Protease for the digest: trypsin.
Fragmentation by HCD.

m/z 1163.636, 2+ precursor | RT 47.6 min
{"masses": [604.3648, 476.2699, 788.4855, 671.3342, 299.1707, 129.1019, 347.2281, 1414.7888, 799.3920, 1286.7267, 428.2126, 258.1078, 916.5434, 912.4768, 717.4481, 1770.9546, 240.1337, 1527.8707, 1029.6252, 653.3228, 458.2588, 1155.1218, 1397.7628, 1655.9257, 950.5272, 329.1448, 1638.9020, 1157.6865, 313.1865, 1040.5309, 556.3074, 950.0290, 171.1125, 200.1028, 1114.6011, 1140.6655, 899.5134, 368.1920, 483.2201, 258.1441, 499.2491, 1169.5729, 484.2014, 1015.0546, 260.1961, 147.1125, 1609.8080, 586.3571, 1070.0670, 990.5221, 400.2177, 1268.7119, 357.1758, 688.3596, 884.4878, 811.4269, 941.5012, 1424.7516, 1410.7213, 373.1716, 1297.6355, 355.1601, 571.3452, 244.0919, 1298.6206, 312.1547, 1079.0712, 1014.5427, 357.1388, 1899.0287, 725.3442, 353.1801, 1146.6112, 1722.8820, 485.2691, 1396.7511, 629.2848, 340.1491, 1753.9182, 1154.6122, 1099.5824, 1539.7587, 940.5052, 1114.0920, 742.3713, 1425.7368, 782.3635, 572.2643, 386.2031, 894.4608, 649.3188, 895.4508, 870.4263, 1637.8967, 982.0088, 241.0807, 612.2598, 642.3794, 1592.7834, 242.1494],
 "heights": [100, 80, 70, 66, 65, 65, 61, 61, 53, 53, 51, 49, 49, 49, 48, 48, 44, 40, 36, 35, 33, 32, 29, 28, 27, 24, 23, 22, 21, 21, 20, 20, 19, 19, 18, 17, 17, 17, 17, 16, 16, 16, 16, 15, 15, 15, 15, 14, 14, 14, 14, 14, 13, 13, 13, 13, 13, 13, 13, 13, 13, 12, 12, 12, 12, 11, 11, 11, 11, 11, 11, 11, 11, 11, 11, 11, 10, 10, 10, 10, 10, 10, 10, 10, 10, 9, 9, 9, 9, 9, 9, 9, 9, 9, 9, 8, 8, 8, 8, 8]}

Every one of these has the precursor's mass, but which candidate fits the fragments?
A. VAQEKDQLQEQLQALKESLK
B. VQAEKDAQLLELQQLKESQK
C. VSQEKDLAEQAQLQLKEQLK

A, namely VAQEKDQLQEQLQALKESLK. Matched ions (b and y): 33 for A, 13 for B and 3 for C.

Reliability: 99%
Fragment matches:
129.1019 → y1-H2O
147.1125 → y1
171.1125 → b2
200.1028 → int(AQ)
240.1337 → int(EK-H2O)
242.1494 → int(QL)
244.0919 → int(DQ)
258.1078 → int(QE)
258.1441 → int(EK)
260.1961 → y2
299.1707 → b3
313.1865 → int(LQA)
329.1448 → int(AQE)
347.2281 → y3
355.1601 → int(EKD-H2O)
357.1758 → int(DQL)
368.1920 → int(QEK-H2O)
373.1716 → int(EKD)
386.2031 → int(QEK)
400.2177 → a4
428.2126 → b4
458.2588 → y4-H2O
476.2699 → y4
485.2691 → int(KDQL)
499.2491 → int(QLQE)
556.3074 → b5
586.3571 → y5-H2O
604.3648 → y5
649.3188 → b11++
653.3228 → b6-H2O
671.3342 → b6
717.4481 → y6
782.3635 → b7-NH3
788.4855 → y7
799.3920 → b7
894.4608 → b8-H2O
895.4508 → b8-NH3
899.5134 → y8-NH3
912.4768 → b8
916.5434 → y8
950.0290 → y16++
950.5272 → y16++ isotope
982.0088 → b17-NH3++
990.5221 → b17++
1014.5427 → y17++
1029.6252 → y9
1040.5309 → b9
1070.0670 → y18-NH3++
1114.0920 → y19++
1114.6011 → y19++ isotope
1140.6655 → y10-NH3
1155.1218 → p-NH3++
1157.6865 → y10
1169.5729 → b10
1268.7119 → y11-H2O
1286.7267 → y11
1297.6355 → b11
1397.7628 → y12-NH3
1410.7213 → b12
1414.7888 → y12
1527.8707 → y13
1592.7834 → b14-NH3
1609.8080 → b14
1638.9020 → y14-NH3
1655.9257 → y14
1722.8820 → b15
1753.9182 → y15-NH3
1770.9546 → y15